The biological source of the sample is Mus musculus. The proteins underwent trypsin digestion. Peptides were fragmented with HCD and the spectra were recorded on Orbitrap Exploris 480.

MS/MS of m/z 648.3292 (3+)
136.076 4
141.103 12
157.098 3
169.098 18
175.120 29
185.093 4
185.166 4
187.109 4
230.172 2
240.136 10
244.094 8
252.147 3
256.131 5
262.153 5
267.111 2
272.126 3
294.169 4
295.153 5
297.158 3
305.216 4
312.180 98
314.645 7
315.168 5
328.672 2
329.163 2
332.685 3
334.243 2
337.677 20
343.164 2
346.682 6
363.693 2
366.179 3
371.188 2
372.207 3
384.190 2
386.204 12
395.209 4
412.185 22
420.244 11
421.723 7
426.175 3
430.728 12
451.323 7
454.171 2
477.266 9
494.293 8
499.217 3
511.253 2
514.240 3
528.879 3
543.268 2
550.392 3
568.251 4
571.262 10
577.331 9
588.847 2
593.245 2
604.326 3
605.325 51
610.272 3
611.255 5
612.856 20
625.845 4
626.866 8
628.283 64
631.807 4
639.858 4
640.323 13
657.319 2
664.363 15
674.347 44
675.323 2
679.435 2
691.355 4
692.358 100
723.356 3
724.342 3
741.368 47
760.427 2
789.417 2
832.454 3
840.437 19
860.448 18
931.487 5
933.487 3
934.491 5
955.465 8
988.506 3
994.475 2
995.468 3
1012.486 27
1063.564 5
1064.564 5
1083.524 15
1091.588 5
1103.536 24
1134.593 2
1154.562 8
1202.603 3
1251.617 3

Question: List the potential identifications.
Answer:
1. (+304.21)-DGQSPAAGDVIGGSDHR (confidence 0.99)

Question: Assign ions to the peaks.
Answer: 141.10 = internal PA-CO; 157.10 = internal SP-CO; 169.10 = internal PA; 175.12 = y1; 185.09 = internal SP; 240.14 = internal PAA; 244.09 = internal AGD; 256.13 = internal SPA; 272.13 = internal GDV; 294.17 = y2-H2O; 295.15 = y2-NH3; 297.16 = internal PAAG; 305.22 = tag ion; 312.18 = y2; 314.65 = y6^2; 315.17 = internal IGGS; 343.16 = internal AGDV; 371.19 = y7^2; 384.19 = internal QSPA; 412.19 = internal PAAGD; 420.24 = b1; 477.27 = b2; 511.25 = internal PAAGDV; 514.24 = y4; 571.26 = y5; 577.33 = a3; 605.33 = b3; 610.27 = y6-H2O; 611.26 = y6-NH3; 628.28 = y6; 664.36 = a4; 674.35 = b4-H2O; 692.36 = b4; 723.36 = y7-H2O; 724.34 = y7-NH3; 741.37 = y7; 789.42 = b5; 832.45 = a6; 840.44 = y8; 860.45 = b6; 931.49 = b7; 955.47 = y9; 988.51 = b8; 994.48 = y10-H2O; 995.47 = y10-NH3; 1012.49 = y10; 1083.52 = y11; 1103.54 = b9; 1154.56 = y12; 1202.60 = b10; 1251.62 = y13

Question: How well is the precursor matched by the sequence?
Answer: Calculation gives m/z 648.3228, hence an error of +9.9 ppm.